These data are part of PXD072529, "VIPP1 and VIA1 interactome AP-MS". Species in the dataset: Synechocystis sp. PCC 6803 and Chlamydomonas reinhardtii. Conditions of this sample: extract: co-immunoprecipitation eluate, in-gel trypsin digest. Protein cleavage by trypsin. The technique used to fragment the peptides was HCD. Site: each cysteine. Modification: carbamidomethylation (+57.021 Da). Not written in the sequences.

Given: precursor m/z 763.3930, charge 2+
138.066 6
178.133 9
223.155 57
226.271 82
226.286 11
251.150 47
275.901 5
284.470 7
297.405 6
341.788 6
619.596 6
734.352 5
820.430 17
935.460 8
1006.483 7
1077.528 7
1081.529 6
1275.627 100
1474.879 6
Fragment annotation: {"y7": 820.430, "y8": 935.460, "y9": 1006.483, "y10": 1077.528, "y12": 1275.627, "b2": 251.150, "a2": 223.155}
Call: HLPTAADANPTVYR
Confidence in the match: 0.90
Modified residues: none | Molecular formula: C67H104N20O21 | Explained intensity: 61% | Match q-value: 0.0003 | Protein: 60S ribosomal protein L18a (CHLRE_01g047750v5, A8HN50) | Precursor neutral mass: 1524.771 Da